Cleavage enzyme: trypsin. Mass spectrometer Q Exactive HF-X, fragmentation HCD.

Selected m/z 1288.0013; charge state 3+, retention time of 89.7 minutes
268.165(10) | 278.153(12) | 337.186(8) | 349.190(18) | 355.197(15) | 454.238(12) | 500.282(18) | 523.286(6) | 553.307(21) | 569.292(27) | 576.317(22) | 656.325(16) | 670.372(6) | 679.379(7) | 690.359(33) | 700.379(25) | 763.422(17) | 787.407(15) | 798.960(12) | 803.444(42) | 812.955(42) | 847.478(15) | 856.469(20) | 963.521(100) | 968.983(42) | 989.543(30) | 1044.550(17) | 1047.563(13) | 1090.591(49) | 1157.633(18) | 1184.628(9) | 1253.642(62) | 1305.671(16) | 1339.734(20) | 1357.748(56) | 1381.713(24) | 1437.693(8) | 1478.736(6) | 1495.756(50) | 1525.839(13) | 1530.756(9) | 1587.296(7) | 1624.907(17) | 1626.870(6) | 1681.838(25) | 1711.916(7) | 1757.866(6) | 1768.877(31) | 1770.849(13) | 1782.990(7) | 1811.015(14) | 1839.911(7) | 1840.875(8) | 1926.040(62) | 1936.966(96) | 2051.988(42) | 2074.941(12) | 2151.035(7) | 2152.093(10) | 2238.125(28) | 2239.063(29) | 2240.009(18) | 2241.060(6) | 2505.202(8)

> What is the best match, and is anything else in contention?
RAPEVFSKELLSPAVSVDPASWNQYTSVLNGGLAMK
Posterior probability: 0.99

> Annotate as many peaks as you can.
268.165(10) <internal PAV> | 278.153(12) <y2> | 337.186(8) <n/a> | 349.190(18) <y3> | 355.197(15) <internal SPAV> | 454.238(12) <b4> | 500.282(18) <n/a> | 523.286(6) <n/a> | 553.307(21) <b5> | 569.292(27) <internal PAVSVD> | 576.317(22) <y6> | 656.325(16) <n/a> | 670.372(6) <b12-H2O^2> | 679.379(7) <b12^2> | 690.359(33) <y7> | 700.379(25) <b6> | 763.422(17) <b14^2> | 787.407(15) <b7> | 798.960(12) <n/a> | 803.444(42) <y8> | 812.955(42) <b15^2> | 847.478(15) <b16-H2O^2> | 856.469(20) <b16^2> | 963.521(100) <b18^2> | 968.983(42) <y18^2> | 989.543(30) <y10> | 1044.550(17) <b9> | 1047.563(13) <b20^2> | 1090.591(49) <y11> | 1157.633(18) <b10> | 1184.628(9) <n/a> | 1253.642(62) <y12> | 1305.671(16) <n/a> | 1339.734(20) <b12-H2O> | 1357.748(56) <b12> | 1381.713(24) <y13> | 1437.693(8) <n/a> | 1478.736(6) <y14-NH3> | 1495.756(50) <y14> | 1525.839(13) <b14> | 1530.756(9) <n/a> | 1587.296(7) <n/a> | 1624.907(17) <b15> | 1626.870(6) <n/a> | 1681.838(25) <y15> | 1711.916(7) <n/a> | 1757.866(6) <n/a> | 1768.877(31) <y16> | 1770.849(13) <n/a> | 1782.990(7) <n/a> | 1811.015(14) <b17> | 1839.911(7) <y17> | 1840.875(8) <n/a> | 1926.040(62) <b18> | 1936.966(96) <y18> | 2051.988(42) <y19> | 2074.941(12) <n/a> | 2151.035(7) <y20> | 2152.093(10) <n/a> | 2238.125(28) <n/a> | 2239.063(29) <n/a> | 2240.009(18) <n/a> | 2241.060(6) <n/a> | 2505.202(8) <n/a>